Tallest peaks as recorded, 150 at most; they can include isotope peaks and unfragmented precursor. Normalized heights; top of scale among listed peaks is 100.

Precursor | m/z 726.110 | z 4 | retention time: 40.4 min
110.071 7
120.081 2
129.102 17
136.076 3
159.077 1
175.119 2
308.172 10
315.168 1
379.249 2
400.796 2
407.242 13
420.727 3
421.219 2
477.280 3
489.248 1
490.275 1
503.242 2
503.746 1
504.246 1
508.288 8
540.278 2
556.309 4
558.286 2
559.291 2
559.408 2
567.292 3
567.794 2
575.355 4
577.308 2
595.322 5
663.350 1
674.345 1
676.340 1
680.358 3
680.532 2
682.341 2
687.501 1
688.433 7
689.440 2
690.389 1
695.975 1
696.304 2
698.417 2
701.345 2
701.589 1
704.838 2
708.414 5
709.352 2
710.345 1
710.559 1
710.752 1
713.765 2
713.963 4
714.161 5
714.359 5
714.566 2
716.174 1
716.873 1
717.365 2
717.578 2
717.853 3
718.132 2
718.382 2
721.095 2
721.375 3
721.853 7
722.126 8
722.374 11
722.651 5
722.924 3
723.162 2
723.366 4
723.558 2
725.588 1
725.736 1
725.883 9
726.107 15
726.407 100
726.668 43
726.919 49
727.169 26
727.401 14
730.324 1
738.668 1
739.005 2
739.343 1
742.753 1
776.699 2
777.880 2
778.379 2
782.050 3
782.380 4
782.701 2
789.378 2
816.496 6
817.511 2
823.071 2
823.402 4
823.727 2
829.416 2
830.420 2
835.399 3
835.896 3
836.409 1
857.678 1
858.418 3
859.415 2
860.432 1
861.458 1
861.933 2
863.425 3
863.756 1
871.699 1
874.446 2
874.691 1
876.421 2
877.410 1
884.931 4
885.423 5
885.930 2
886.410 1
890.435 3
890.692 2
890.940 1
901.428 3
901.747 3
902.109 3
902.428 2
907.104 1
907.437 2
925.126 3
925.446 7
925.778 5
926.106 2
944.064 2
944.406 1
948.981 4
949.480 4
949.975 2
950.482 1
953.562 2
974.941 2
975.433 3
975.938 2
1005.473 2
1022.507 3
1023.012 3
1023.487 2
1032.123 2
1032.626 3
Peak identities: y5 at 575.355 | y6 at 688.433 | y7 at 816.496 | y8 at 953.562 | y8^2 at 477.280 | y11^2 at 663.350 | y13^2 at 777.880 | y14^2 at 835.399 | y15^2 at 884.931 | y16^2 at 948.981 | y17^2 at 1022.507 | y19^3 at 782.050 | y22^3 at 901.428 | y23^3 at 925.126 | b3 at 315.168 | b5 at 558.286 | b7 at 858.418 | b8 at 1005.473 | b8^2 at 503.242 | b9^2 at 567.292 | b11^2 at 674.345 | b16^2 at 974.941 | b17^3 at 695.975 | b18^3 at 738.668 | y15-NH3^2 at 876.421 | b5-H2O at 540.278 | a7 at 830.420 | precursor-NH3^4 at 721.853 | precursor^4 at 726.107 | imm. H at 110.071 | imm. F at 120.081 | imm. Y at 136.076 | b8^2 isotope at 503.746 | b8^2 2nd isotope at 504.246 | b9^2 isotope at 567.794 | y6 isotope at 689.440 | b17^3 isotope at 696.304 | b18^3 isotope at 739.005 | b18^3 2nd isotope at 739.343 | y13^2 isotope at 778.379 | y19^3 isotope at 782.380 | y14^2 isotope at 835.896 | b7 isotope at 859.415 | y16^2 isotope at 949.480 | y16^2 2nd isotope at 949.975 | y16^2 3rd isotope at 950.482 | y17^2 isotope at 1023.012
Suggested sequence: KADKDYHFKVDNDENEHQLSLRTV
Reliability: secure, 99%
Elemental formula: C125H193N37O43
Bonds covered: 14 of 23
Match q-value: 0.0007
Source protein: Nucleophosmin (NPM1, P06748)
Species: Homo sapiens

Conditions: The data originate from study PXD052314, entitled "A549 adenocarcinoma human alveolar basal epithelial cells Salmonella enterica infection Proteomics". Species listed for the study: Escherichia coli and Homo sapiens. The peptides were analyzed without enzymatic digestion. Spectra from Orbitrap Exploris 480, fragmentation method HCD.